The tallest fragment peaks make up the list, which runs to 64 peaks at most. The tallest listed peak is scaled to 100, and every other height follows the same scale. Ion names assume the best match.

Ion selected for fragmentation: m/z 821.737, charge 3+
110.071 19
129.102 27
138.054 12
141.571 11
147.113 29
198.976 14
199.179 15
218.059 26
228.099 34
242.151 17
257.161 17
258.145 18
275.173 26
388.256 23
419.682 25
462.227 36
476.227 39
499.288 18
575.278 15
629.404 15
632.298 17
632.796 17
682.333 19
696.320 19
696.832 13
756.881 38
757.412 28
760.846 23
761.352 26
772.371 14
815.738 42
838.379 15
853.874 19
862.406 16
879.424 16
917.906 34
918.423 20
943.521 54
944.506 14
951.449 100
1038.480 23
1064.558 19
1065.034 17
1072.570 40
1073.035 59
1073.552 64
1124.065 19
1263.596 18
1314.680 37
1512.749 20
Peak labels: immonium H 110.07, y1-H2O 129.10, y1 147.11, b2 218.06, int(QL) 242.15, y2-H2O 257.16, y2-NH3 258.15, y2 275.17, y3 388.26, b7^2+ 419.68, b8^2+ 476.23, y4-NH3 499.29, b10^2+ 575.28, y5 629.40, b12^2+ 632.30, b12^2+ 13C 632.80, b13^2+ 696.32, y14^2+ 756.88, b14^2+ 760.85, b14^2+ 13C 761.35, parent-H2O^3+ 815.74, b7 838.38, b16^2+ 853.87, b17^2+ 917.91, y8 943.52, b8 951.45, b19^2+ 1038.48, y19-NH3^2+ 1064.56, y9 1072.57, y19^2+ 1073.04, b12 1263.60, y12 1314.68, y14 1512.75
Candidate: GC[Carbamidomethyl]TPHRELPTGGQEGEQLQLQK [high, 99%]
Modified residues: carbamidomethylation on C2; Chemical formula: C102H167N33O36S; Monoisotopic mass: 2462.1972 Da; Matched intensity: 72%; Bond coverage: 13 of 21; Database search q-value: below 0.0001; Protein match: Synaptosomal-associated protein 47 (Snap47, Q8R570); Position in protein: 329-350; Order not fixed by the main ion series: G1-C2, P4-E7, P9-T10, G15-E16, L18-Q19

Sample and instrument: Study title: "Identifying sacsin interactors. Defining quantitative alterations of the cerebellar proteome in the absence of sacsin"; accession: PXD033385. Species listed for the study: Homo sapiens and Mus musculus. Sample details: strain: C57BL/6; material: cerebellum; genotype: Sacs knockout; extract: whole tissue lysate (8 M urea); method: Orbitrap Exploris 480. The protein sample was treated with trypsin for digestion. The peptide ions were fragmented by HCD.